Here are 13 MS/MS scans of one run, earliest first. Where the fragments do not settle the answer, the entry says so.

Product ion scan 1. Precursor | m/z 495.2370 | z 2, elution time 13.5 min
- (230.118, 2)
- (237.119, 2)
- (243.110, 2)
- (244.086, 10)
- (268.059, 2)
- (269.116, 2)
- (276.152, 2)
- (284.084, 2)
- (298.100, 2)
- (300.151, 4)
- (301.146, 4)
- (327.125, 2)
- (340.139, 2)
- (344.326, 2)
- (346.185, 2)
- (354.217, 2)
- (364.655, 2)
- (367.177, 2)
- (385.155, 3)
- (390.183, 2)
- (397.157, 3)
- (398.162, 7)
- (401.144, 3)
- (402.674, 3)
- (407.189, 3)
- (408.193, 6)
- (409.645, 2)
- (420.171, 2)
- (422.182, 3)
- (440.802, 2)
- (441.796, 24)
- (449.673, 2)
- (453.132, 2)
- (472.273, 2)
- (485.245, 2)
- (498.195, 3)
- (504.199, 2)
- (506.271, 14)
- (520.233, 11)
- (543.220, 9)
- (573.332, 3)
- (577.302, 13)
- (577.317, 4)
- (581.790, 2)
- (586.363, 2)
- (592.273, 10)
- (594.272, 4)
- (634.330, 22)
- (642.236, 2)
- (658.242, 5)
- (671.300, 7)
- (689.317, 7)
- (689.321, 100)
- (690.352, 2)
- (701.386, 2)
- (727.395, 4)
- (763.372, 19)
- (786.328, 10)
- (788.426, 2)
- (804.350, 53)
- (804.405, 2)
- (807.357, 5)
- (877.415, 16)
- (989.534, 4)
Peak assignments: 276.152 = y2, 300.151 = b3, 398.162 = int. DPAN, 402.674 = y7(2+), 407.189 = y3, 504.199 = y4-NH3, 543.220 = int. PANME, 592.273 = y5, 671.300 = y6-H2O, 689.321 = y6, 786.328 = y7-H2O, 804.350 = y7
Best hit: AIDPANMEK isolated at M+1
Confidence: 0.98
Alternatives: -
Modified residues: none
Intensity explained: 46%
Cleavages seen: 5 of 8
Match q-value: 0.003
Residues the ladder does not order: A1-I2, A5-N6, E8-K9

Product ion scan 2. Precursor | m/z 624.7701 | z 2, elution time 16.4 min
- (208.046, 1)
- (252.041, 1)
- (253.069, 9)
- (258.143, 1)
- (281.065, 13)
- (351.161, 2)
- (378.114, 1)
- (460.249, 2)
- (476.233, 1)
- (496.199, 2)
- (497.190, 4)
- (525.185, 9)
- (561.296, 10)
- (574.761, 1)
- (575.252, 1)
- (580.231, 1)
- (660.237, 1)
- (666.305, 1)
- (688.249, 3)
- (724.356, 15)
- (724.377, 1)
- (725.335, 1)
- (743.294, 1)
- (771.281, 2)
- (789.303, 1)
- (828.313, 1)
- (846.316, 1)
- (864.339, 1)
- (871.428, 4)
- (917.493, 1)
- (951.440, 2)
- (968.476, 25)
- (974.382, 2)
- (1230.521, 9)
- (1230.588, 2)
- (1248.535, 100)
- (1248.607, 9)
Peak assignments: 253.069 = a2, 258.143 = y2-NH3, 281.065 = b2, 378.114 = b3, 460.249 = y4, 476.233 = y8-NH3(2+), 497.190 = a4, 525.185 = b4, 561.296 = y5, 688.249 = b5, 724.356 = y6, 771.281 = b6-H2O, 789.303 = b6, 828.313 = b7-H2O, 846.316 = b7, 871.428 = y7, 951.440 = y8-NH3, 968.476 = y8, 974.382 = b8, 1248.535 = precursor
Best hit: C(pyrocam)HPFYTGQQK
Confidence: 0.75
Alternatives: something else - 0.25

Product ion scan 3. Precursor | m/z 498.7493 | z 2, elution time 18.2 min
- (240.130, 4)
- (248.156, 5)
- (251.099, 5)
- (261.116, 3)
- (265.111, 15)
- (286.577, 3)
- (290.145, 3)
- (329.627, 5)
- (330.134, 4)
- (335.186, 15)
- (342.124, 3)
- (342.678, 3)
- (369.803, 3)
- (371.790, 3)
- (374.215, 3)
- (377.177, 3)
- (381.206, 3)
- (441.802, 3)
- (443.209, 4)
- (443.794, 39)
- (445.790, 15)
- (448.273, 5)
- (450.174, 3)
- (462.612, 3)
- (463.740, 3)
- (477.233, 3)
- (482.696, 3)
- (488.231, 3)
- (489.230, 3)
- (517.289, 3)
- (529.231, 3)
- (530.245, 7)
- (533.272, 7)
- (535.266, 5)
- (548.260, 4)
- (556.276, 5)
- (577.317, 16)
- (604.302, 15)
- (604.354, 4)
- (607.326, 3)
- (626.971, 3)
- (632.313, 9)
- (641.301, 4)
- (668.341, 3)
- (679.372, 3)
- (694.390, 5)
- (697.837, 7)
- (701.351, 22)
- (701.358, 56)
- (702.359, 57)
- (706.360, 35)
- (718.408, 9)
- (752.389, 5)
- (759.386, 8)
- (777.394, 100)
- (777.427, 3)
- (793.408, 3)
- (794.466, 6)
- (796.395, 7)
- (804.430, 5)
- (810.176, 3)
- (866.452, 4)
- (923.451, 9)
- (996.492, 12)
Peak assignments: 248.156 = y2, 290.145 = b3, 335.186 = y3, 443.209 = int. AEEL, 448.273 = y4, 577.317 = y5, 706.360 = y6, 759.386 = y7-H2O, 777.394 = y7
Best hit: AFAEELSTK isolated at M+1
Confidence: 0.99
Alternatives: -
Modified residues: none
Intensity explained: 31%
Cleavages seen: 6 of 8
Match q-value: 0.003
Residues the ladder does not order: A1-F2, T8-K9

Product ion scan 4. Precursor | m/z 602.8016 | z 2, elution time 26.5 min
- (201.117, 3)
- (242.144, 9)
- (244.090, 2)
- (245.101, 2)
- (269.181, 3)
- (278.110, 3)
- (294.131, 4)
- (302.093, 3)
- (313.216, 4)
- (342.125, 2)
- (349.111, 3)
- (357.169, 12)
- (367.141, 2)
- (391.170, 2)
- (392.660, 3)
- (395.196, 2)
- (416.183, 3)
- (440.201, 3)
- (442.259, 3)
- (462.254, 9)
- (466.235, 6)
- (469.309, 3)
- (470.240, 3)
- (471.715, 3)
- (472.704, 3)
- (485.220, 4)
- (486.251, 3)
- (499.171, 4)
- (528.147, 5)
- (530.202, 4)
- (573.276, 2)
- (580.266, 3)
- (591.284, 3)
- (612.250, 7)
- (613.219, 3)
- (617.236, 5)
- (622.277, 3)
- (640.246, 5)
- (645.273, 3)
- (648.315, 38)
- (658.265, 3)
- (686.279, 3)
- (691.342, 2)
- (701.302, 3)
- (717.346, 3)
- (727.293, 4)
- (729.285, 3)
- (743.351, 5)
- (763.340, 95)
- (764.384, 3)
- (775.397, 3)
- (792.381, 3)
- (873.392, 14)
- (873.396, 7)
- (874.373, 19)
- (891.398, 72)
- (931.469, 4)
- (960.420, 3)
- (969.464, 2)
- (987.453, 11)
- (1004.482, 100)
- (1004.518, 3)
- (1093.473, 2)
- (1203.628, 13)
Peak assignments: 244.090 = int. QD, 442.259 = b4, 462.254 = y4, 648.315 = y6, 743.351 = b7, 763.340 = y7, 873.396 = y8-H2O, 874.373 = y8-NH3, 891.398 = y8, 987.453 = y9-NH3, 1004.482 = y9
Best hit: SILQDGEDISK
Confidence: 0.99
Alternatives: -
Modified residues: none
Intensity explained: 64%
Cleavages seen: 5 of 10
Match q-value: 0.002
Peptide ends: one end was not made by the enzyme
Residues the ladder does not order: S1-I2, G6-E7, D8-K11

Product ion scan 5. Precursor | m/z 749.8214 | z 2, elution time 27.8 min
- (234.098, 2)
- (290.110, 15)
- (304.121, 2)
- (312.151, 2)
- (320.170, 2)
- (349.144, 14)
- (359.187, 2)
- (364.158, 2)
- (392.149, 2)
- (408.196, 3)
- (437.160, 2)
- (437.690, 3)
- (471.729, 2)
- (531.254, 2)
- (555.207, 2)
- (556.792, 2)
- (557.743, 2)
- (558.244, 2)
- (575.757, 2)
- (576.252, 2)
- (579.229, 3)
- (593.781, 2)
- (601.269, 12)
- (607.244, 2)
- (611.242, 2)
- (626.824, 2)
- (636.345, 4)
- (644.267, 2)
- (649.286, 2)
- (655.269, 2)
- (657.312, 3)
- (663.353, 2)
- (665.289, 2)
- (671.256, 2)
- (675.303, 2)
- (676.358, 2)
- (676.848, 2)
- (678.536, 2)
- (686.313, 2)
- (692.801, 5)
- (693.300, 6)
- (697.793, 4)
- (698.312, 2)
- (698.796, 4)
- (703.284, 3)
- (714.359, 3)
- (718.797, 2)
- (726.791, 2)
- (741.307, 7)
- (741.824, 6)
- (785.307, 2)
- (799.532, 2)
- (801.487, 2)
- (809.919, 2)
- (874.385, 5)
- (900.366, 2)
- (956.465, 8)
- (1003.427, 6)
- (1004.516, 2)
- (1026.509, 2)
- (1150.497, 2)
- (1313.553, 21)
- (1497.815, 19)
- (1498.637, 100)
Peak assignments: 349.144 = b3, 437.690 = y6(2+), 575.757 = y8(2+), 601.269 = y4, 607.244 = b5-H2O, 611.242 = b9(2+), 692.801 = y10(2+), 693.300 = y10(2+)+i, 714.359 = y5, 741.307 = precursor-NH3(2+), 785.307 = b6, 874.385 = y6, 1003.427 = y7, 1150.497 = y8, 1313.553 = y9, 1498.637 = precursor
Best hit: NAYFEC(cam)IH(cam)EMK
Confidence: 0.50
Alternatives: NAYFEC(cam)IHE(cam)MK - 0.15; NAYFEC(cam)IHEM(cam)K - 0.10; something else - 0.25

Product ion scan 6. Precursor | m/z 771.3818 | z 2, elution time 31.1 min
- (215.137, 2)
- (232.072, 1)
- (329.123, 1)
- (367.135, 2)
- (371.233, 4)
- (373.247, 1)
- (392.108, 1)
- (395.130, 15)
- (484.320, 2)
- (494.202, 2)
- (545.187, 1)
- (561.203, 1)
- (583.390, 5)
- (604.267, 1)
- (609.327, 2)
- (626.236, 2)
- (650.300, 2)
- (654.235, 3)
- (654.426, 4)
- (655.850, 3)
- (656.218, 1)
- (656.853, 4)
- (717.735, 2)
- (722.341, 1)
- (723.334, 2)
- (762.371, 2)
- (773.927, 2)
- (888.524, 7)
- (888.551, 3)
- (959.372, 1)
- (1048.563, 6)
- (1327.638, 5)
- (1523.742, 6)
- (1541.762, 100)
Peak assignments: 215.137 = y2, 232.072 = b2, 367.135 = a3, 371.233 = y3, 395.130 = b3, 484.320 = y4, 494.202 = b4, 583.390 = y5, 626.236 = a5, 654.235 = b5, 654.426 = y6, 655.850 = y11(2+), 762.371 = precursor-H2O(2+), 888.551 = y8, 959.372 = b8, 1048.563 = y9, 1327.638 = b11, 1541.762 = precursor
Best hit: C(cam)AYVC(cam)PHAVIRPV
Confidence: 0.99
Alternatives: -
Modified residues: carbamidomethylation on C1 and carbamidomethylation on C5
Intensity explained: 82%
Cleavages seen: 9 of 12
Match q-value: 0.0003
Peptide ends: one end was not made by the enzyme
Residues the ladder does not order: C1-A2, P6-H7, P12-V13

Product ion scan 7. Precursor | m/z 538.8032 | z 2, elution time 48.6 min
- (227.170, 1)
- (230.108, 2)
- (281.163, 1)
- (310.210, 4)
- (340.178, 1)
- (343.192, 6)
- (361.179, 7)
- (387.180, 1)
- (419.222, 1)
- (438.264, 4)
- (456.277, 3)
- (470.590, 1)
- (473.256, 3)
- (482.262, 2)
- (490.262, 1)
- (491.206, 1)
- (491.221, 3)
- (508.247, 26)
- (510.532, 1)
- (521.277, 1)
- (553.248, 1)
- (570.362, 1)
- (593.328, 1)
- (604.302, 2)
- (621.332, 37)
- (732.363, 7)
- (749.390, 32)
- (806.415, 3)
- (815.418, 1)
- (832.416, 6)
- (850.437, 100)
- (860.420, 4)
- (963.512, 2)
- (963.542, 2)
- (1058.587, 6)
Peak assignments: -
Best hit: no reliable match

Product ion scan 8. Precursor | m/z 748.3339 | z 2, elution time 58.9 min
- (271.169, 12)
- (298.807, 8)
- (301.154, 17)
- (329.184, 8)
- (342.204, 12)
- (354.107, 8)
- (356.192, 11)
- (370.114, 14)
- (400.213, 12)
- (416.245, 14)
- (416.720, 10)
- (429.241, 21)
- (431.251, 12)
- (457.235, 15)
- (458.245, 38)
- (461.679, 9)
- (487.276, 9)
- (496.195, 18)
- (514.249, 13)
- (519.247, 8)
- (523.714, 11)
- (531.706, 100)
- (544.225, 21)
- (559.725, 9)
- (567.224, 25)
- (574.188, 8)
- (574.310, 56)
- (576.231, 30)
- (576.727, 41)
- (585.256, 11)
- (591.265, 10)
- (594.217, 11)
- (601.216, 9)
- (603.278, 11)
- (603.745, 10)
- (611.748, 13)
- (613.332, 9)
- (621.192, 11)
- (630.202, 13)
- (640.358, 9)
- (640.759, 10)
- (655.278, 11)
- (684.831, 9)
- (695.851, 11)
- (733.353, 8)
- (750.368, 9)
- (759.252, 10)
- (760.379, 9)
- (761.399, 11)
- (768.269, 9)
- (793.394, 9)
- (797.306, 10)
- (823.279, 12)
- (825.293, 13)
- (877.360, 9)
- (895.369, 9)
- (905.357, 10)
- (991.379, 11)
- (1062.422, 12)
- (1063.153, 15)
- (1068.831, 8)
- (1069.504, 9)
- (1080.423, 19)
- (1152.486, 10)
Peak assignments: 416.245 = y5, 574.310 = y7, 823.279 = b7, 991.379 = b9-H2O, 1062.422 = b10-H2O, 1080.423 = b10
Best hit: AC(cam)EEEFGVSAAAGVV
Confidence: 0.60
Alternatives: something else - 0.40

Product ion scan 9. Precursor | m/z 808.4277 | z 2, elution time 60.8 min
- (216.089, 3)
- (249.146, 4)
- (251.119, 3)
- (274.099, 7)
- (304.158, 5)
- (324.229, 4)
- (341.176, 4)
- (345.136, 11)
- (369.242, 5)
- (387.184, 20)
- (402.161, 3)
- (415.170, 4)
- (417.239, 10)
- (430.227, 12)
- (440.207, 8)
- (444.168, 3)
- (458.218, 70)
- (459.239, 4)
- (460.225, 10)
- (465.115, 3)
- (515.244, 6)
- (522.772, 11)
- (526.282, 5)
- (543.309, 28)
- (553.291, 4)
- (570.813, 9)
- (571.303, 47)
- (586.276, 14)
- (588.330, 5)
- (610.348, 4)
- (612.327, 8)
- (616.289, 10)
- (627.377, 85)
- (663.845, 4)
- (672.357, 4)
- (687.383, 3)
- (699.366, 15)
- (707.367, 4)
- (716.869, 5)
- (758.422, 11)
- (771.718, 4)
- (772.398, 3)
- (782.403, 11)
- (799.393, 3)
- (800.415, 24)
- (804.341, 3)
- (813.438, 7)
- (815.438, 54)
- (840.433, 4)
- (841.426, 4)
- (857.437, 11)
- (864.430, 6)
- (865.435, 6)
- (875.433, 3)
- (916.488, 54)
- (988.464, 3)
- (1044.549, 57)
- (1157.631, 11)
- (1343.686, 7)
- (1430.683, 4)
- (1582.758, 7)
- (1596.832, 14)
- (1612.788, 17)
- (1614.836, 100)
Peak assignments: 274.099 = int. SDA, 304.158 = y2, 387.184 = b4, 417.239 = y3, 430.227 = a5, 440.207 = b5-H2O, 458.218 = b5, 522.772 = y9(2+), 543.309 = a6, 553.291 = b6-H2O, 570.813 = y10-NH3(2+), 571.303 = b6, 610.348 = y5-NH3, 627.377 = y5, 663.845 = y12-NH3(2+), 672.357 = y12(2+), 699.366 = b7, 707.367 = y13-NH3(2+), 758.422 = y6, 772.398 = y14(2+), 782.403 = b8-H2O, 800.415 = b8, 815.438 = y7, 857.437 = b9, 916.488 = y8, 988.464 = b10, 1044.549 = y9, 1157.631 = y10, 1343.686 = y12, 1614.836 = precursor
Best hit: AISDAIQTGMPLIER isolated at M+1
Confidence: 0.99
Alternatives: -
Modified residues: none
Intensity explained: 78%
Cleavages seen: 11 of 14
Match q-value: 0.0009
Residues the ladder does not order: I2-S3, P11-L12, E14-R15

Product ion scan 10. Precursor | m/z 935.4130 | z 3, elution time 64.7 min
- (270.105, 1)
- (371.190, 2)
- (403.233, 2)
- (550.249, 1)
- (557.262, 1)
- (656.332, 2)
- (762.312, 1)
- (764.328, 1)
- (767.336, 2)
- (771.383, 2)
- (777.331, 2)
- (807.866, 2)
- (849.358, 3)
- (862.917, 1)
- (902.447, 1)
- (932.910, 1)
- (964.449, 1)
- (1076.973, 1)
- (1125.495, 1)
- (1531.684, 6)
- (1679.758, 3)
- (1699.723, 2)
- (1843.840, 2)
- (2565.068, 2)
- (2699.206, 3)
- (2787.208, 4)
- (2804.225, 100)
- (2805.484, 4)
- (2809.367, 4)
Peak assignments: 371.190 = b3, 403.233 = y4, 557.262 = b4, 656.332 = b5, 762.312 = y7, 777.331 = y15(2+), 849.358 = y8, 2804.225 = precursor
Best hit: IQEWVNNGYFPDGVNSLSEDDGQAK with a sodium ion in place of a proton (+21.982 Da) (unlocalised)
Confidence: 0.40
Alternatives: something else - 0.60

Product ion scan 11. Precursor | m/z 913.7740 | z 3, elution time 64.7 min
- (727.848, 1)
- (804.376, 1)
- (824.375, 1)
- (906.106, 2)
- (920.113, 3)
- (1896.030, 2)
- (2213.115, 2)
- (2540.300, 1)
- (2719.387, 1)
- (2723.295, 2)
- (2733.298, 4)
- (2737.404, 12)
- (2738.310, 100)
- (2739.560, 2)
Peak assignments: -
Best hit: no confident match

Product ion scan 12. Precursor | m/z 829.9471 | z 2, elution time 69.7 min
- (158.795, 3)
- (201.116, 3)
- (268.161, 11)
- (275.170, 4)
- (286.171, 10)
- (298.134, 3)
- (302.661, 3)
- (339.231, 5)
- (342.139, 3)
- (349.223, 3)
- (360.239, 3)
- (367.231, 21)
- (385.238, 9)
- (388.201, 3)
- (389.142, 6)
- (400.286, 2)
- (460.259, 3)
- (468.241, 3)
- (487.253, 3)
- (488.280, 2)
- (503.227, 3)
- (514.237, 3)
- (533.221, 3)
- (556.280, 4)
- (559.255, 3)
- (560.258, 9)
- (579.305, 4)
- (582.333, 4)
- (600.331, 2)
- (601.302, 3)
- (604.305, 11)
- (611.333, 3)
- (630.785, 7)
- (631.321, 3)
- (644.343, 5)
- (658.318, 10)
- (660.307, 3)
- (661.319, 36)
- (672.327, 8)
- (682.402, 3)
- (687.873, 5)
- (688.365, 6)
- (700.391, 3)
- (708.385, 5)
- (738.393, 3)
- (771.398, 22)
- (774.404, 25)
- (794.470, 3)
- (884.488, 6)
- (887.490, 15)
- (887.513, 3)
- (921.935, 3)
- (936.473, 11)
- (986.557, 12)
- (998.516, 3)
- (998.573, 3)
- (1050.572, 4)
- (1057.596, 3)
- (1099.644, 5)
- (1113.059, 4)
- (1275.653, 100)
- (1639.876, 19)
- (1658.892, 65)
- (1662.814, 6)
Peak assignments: 275.170 = y2, 559.255 = b5, 560.258 = b5+i, 604.305 = y6, 644.343 = a6, 661.319 = y7, 672.327 = b6, 771.398 = b7, 774.404 = y8, 884.488 = b8, 887.490 = y9, 986.557 = y10, 1099.644 = y11
Best hit: LGLDC(cam)LVILGGNGTQK isolated at M+1
Confidence: 0.90
Alternatives: -
Modified residues: carbamidomethylation on C5
Intensity explained: 29%
Cleavages seen: 7 of 15
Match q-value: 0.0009
Residues the ladder does not order: L1-C5, G11-T14, Q15-K16

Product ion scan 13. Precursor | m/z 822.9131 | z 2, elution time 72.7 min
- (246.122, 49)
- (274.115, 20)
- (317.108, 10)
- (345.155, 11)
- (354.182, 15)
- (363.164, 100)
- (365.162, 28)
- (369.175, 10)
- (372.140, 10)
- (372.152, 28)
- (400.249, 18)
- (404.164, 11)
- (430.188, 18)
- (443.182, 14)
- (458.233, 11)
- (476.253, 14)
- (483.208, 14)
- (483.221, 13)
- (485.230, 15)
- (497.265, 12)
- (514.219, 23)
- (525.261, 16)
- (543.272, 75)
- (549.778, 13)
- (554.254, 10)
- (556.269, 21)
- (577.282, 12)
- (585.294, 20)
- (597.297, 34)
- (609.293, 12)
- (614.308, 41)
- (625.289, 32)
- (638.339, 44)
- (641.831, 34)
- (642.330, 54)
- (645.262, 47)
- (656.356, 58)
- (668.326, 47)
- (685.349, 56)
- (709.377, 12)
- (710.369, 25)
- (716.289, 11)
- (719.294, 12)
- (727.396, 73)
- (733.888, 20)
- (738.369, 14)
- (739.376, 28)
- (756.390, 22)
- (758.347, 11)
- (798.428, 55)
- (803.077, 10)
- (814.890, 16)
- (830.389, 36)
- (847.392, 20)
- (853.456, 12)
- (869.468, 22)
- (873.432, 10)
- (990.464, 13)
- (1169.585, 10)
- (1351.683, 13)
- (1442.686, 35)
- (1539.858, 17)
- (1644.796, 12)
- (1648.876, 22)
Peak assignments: 345.155 = y3-H2O, 363.164 = y3, 372.152 = int. AAND, 430.188 = int. SNID, 476.253 = y4, 525.261 = b5-H2O, 543.272 = b5, 638.339 = b6-H2O, 656.356 = b6, 709.377 = b7-H2O, 710.369 = b7-NH3, 727.396 = b7, 758.347 = y7-H2O, 798.428 = b8, 847.392 = y8, 869.468 = b9, 1169.585 = b12, 1442.686 = b14
Best hit: ISNIDLAAANDAIC(cam)IA
Confidence: 0.99
Alternatives: -
Modified residues: carbamidomethylation on C14
Intensity explained: 39%
Cleavages seen: 8 of 15
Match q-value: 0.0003
Peptide ends: one end was not made by the enzyme
Residues the ladder does not order: I1-D5, N10-A12, I15-A16

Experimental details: Protease for the digest: trypsin.